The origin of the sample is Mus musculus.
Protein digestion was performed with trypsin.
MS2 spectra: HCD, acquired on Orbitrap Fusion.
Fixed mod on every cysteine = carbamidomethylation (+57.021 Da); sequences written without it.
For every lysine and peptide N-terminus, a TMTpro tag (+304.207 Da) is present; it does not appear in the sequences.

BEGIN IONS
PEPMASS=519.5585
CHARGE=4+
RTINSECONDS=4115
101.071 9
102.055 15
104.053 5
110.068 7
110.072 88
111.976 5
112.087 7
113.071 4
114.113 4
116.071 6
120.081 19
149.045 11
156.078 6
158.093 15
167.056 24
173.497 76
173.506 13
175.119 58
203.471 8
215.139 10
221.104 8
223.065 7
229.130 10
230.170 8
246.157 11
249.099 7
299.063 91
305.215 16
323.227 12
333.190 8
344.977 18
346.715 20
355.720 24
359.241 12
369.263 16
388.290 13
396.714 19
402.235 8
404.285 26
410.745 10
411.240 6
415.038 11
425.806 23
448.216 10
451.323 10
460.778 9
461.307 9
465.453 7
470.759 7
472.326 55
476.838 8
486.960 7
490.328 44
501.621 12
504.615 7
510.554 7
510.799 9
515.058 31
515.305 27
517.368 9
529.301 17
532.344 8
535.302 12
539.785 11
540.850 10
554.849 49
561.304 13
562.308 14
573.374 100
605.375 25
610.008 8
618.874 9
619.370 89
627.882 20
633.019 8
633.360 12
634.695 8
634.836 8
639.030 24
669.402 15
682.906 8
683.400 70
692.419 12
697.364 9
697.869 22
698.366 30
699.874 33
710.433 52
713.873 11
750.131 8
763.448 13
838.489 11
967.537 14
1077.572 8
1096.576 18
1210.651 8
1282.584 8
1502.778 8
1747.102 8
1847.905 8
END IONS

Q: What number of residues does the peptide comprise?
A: The peptide is 12 residues long.

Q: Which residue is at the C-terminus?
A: R, arginine.

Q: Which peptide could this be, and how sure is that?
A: KLEEEQHTLLAR
Certainty: near certain, 99%

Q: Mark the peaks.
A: immonium Q = 101.071; immonium E = 102.055; immonium H = 110.072; immonium R-NH3 = 112.087; y1-NH3 = 158.093; y1 = 175.119; internal-TL = 215.139; y2-NH3 = 229.130; y2 = 246.157; whole tag = 305.215; y6-H2O 2+ = 346.715; y6 2+ = 355.720; y3 = 359.241; b1 2+ = 369.263; y7-H2O 2+ = 410.745; y7-NH3 2+ = 411.240; b2 2+ = 425.806; y4 = 472.326; b3 2+ = 490.328; b7 3+ = 501.621; p-H2O 4+ = 515.058; p-NH3 4+ = 515.305; b8 3+ = 535.302; y9-H2O 2+ = 539.785; b4 2+ = 554.849; y5 = 573.374; b5 2+ = 619.370; b6 2+ = 683.400; y6-H2O = 692.419; y6 = 710.433; y7 = 838.489; y8 = 967.537; y9 = 1096.576